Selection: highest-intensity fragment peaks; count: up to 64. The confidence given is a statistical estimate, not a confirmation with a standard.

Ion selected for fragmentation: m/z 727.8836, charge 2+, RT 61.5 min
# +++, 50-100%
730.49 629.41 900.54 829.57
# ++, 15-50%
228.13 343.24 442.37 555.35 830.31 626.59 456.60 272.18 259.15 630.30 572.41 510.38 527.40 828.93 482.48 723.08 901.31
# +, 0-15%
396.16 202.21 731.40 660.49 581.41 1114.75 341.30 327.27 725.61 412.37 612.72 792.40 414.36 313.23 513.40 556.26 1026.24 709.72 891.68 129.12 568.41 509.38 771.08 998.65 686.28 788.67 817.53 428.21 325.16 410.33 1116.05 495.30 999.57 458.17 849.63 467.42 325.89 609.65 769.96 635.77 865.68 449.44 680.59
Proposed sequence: GGLIDVAVTGGGDAPR
ID confidence: secure
Mods: none
Chemical formula: C61H103N19O22
Explained intensity: 55%
Backbone bonds with an ion: 10 of 15
Organism: Methylorubrum extorquens
Neutral mass: 1453.753 Da
Matched peaks: y_2 (272.18), y_3 (343.24), y_4 (458.17), y_6 (572.41), y_7 (629.41), y_8 (730.49), y_9 (829.57), y_10 (900.54), y_12 (1114.75), b_3 (228.13), b_4 (341.30), b_6 (555.35), b_7 (626.59), b_8 (725.61), b_10-H2O (865.68), a_4 (313.23), a_6 (527.40), b_6 iso1 (556.26), y_7 iso1 (630.30), y_8 iso1 (731.40)

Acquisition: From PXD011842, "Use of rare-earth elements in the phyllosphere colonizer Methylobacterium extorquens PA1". The sample under study is from Methylorubrum extorquens PA1. Sample details: strain: PA1; material: bacterial cells. The sample was digested using trypsin. Instrument and fragmentation method: Orbitrap Fusion, HCD. Fragment masses are of low resolution, good to about 0.5 m/z.